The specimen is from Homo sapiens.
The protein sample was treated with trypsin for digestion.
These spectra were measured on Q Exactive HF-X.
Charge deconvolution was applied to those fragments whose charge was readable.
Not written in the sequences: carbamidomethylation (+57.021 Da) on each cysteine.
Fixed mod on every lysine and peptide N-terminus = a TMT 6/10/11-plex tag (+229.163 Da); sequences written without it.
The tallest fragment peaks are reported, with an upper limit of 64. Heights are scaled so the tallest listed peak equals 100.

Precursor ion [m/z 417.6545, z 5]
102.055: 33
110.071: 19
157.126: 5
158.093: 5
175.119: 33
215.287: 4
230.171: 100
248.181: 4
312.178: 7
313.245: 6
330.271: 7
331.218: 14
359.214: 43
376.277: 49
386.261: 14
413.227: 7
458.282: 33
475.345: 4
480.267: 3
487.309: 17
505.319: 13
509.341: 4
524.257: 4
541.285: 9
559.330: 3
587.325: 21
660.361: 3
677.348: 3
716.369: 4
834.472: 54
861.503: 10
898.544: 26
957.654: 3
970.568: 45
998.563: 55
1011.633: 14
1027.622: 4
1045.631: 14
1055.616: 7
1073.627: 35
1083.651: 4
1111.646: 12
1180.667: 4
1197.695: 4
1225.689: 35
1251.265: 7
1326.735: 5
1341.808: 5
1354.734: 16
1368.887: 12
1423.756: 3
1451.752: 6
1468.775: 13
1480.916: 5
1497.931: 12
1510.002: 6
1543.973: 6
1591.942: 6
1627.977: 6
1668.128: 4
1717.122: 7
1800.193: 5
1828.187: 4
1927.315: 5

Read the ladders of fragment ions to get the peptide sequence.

From precursor m/z 417.6545 and charge 5+, the neutral mass comes to 2083.236 Da.

Series: y; read from: C-terminus; start: water plus a proton (19.018):
y1 175.119: +156.101 = R
y2 312.178: +137.059 = H
y3 413.227: +101.049 = T
y4 541.285: +128.058 = Q
y5 898.544: +357.259 = K(+229.16)
y6 1011.633: +113.089 = L/I
y7 1368.887: +357.254 = K(+229.16)
y8 1497.931: +129.044 = E
Delta (MH+ - last y): 586.31 = a stretch of undetermined residues

b series | from N-terminus | start H+ (1.007):
b1 359.214: +358.207 = E with the terminal +229.16
b2 458.282: +99.068 = V
b3 587.325: +129.043 = E
b4 716.369: +129.044 = E
b5 1073.627: +357.258 = K(+229.16)
b7 1543.973: +470.346 = a gap that fits K(+229.16) + L/I (order open)

It matches EVEEKIKQTHR, which is 2083.236 Da by calculation. Caveat: nothing in these steps tells L from I.

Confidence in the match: 0.99
Annotated peaks: 175.119 (y1); 312.178 (y2); 413.227 (y3); 541.285 (y4); 898.544 (y5); 1011.633 (y6); 1368.887 (y7); 1497.931 (y8); 359.214 (b1); 458.282 (b2); 587.325 (b3); 716.369 (b4); 1073.627 (b5); 1543.973 (b7); 158.093 (y1-NH3); 524.257 (y4-NH3); 1480.916 (y8-NH3); 1055.616 (b5-H2O); 331.218 (a1); 559.330 (a3); 1045.631 (a5); 957.654 (int. EKIK); 102.055 (immonium E); 110.071 (immonium H); 230.171 (tag ion)